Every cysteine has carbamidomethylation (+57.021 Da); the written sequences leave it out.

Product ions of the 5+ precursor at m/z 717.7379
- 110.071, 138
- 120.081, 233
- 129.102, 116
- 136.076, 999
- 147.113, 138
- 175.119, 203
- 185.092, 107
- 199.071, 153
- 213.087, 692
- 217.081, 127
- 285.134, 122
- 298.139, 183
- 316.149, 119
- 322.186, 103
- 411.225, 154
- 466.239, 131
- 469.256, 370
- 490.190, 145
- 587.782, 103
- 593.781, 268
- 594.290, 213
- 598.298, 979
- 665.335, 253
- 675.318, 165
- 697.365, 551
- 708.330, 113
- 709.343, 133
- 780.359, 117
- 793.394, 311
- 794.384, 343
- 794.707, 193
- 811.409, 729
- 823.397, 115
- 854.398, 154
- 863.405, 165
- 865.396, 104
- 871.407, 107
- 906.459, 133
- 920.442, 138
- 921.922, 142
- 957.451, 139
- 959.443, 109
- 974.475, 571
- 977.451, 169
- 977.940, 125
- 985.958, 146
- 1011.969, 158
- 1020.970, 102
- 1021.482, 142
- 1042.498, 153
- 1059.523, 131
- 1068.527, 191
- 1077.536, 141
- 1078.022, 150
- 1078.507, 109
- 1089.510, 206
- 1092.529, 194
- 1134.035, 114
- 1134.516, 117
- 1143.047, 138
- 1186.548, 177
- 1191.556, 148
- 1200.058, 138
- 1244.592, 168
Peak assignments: 175.119 is y1 +R, 322.186 is y2 +F, 469.256 is y3 +F, 598.298 is y4 +E, 697.365 is y5 +V, 811.409 is y6 +N, 974.475 is y7 +Y, 1089.510 is y8 +D, 1186.548 is y9 +P, 593.781 is y9^2, 217.081 is b2 +ES, 316.149 is b3 +V, 977.451 is b17^2, 1020.970 is b18^2 +S, 1077.536 is b19^2 +I, 1143.047 is b20^2 +M, 1200.058 is b21^2 +N, 793.394 is y6-18, 794.384 is y6-17, 957.451 is y7-17, 865.396 is y14-17^2, 199.071 is b2-18, 298.139 is b3-18, 411.225 is b4-18, 823.397 is b7-18, 1011.969 is b18-18^2, 1068.527 is b19-18^2, 1134.035 is b20-18^2, 1134.516 is b20-17^2, 1191.556 is b21-17^2, 185.092 is int PD-28, 213.087 is int PD, 285.134 is int FH, 490.190 is int NPDY, 110.071 is imm(H), 120.081 is imm(F), 136.076 is imm(Y)
Proposed peptide: ESVLQFHPQANIEAHHDSIMNPDYNVEFFR
How sure: secure
Alternatives: none found
Molecular formula: C160H230N44O49S
Theoretical neutral mass: 3583.6579 Da
Share of listed intensity explained: 71%
Cleavages seen: 15 of 29
Protein: SUMO-activating enzyme subunit 2 (Uba2, Q9Z1F9)
Position in protein: 78-107
Residues the ladder does not order: E1-S2, L4-D17

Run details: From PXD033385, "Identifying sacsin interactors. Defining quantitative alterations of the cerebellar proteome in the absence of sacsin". Organisms in this study: Homo sapiens and Mus musculus. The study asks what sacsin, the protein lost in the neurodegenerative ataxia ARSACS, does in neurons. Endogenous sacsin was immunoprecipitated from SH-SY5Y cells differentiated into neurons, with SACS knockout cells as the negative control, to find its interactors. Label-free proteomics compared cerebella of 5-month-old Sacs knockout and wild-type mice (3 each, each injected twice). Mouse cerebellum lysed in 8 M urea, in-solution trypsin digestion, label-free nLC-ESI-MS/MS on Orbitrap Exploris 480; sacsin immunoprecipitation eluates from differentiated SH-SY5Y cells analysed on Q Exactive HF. Recorded for this sample: strain: C57BL/6; material: cerebellum; genotype: wild type; extract: whole tissue lysate (8 M urea); method: Orbitrap Exploris 480. Digestion was done with trypsin. Fragmentation was carried out by HCD.